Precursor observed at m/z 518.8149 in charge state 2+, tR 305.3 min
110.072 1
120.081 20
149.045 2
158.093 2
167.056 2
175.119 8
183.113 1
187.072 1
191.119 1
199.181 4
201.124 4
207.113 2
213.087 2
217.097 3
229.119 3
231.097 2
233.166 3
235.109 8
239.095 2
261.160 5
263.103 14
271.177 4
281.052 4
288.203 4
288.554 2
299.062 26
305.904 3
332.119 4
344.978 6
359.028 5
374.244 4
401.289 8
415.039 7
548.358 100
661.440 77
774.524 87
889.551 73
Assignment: FDLIFLLR
Confidence: 0.99
Modified residues: none; Formula: C52H81N11O11; Calculated monoisotopic mass: 1035.6117 Da; Precursor error: +3.4 ppm; Cleavages seen: 7 of 7; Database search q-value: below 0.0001; From protein: DNA helicase (BN1205_103650, B9PP25); Position in protein: 580-587; Protein's organism: Toxoplasma gondii; Neutral mass: 1035.615 Da; Residues the ladder does not order: none
Peaks accounted for:
548.358  y4
774.524  y6
661.440  y5
889.551  y7
120.081  F immonium
263.103  b2
175.119  y1
401.289  y3
235.109  a2
261.160  internal IF
271.177  y2-NH3
288.203  y2
374.244  internal LIF
201.124  internal DL-CO
233.166  internal IF-CO
229.119  internal DL
158.093  y1-NH3

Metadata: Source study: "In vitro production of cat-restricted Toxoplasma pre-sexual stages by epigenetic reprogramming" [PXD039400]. Organisms in this study: Homo sapiens and Toxoplasma gondii RH. The sample: strain: RH AP2XII-1 mAID / AP2XI-2 mAID; material: infected human foreskin fibroblast cells; genotype: AP2XII-1 and AP2XI-2 conditional double knockdown (auxin-inducible degron); treatment: indole-3-acetic acid (AP2 depletion); time: 48 h; medium: DMEM with 10% fetal bovine serum. The digesting enzyme was trypsin. Instrument = Q Exactive HF.